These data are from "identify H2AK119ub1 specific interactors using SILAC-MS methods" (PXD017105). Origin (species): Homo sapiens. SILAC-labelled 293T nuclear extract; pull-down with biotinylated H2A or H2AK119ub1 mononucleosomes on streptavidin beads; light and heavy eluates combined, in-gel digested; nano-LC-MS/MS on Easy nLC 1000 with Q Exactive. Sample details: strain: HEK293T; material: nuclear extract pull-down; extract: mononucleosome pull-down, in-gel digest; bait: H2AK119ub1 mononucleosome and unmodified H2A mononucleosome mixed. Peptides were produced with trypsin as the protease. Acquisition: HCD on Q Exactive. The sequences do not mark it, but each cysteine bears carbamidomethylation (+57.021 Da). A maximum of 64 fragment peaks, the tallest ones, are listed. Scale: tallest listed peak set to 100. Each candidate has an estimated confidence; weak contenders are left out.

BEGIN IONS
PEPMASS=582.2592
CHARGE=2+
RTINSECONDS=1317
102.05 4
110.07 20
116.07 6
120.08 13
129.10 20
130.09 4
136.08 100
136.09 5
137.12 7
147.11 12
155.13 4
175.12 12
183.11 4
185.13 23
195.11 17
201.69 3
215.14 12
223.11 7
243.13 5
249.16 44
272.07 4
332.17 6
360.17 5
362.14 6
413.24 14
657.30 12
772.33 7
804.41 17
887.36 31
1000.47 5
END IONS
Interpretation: YIDDEDLDR(+10.01) (prob. 99%)
PTMs: a heavy SILAC label on R9; Calculated mass: 1162.5018 Da; Mass error: +1.8 ppm; Explained intensity: 55%; Bond coverage: 5 of 8; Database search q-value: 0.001; Source protein: BUD13 homolog (BUD13, Q9BRD0); Protein's organism: Homo sapiens; Order taken from the database: Y1-I2, E5-D6, L7-D8
Peak annotations:
102.05 E immonium
136.08 Y immonium
185.13 y1+
249.16 a2+
413.24 y3+
657.30 y5+
772.33 y6+
887.36 y7+